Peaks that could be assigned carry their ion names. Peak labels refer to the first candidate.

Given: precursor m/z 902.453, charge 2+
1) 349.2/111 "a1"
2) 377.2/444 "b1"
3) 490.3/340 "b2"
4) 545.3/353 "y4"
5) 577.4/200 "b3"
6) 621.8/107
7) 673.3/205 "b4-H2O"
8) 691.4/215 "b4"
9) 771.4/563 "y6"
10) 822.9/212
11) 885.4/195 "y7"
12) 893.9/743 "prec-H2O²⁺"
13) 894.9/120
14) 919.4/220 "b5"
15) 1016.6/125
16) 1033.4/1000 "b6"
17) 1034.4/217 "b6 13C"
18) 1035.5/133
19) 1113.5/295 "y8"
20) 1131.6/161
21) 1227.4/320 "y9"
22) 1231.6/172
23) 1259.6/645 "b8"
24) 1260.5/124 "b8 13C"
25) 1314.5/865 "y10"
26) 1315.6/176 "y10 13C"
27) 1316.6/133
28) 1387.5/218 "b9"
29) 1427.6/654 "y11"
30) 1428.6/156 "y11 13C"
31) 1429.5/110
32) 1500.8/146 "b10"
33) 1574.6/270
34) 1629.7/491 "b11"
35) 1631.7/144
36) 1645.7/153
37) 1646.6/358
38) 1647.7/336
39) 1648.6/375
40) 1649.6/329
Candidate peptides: {"[TMT6plex]-FLSNC[Nethylmaleimide]NPEQLER": "secure, 99%"}
Chemical formula: C75[13C]4H123N20[15N]O25S; Explained intensity: 73%; Bonds covered: 10 of 11; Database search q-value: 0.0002; Protein: Small ribosomal subunit protein mS29 (Dap3, Q9ER88); Taxon: Mus musculus; Precursor neutral mass: 1802.891 Da

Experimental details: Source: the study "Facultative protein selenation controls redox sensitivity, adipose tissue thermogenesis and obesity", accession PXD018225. Sample species: Mus musculus. Proteins were cut into peptides with trypsin. Acquisition details: instrument LTQ Orbitrap Velos, fragmentation CID. Fragment masses are of low resolution, good to about 0.5 m/z.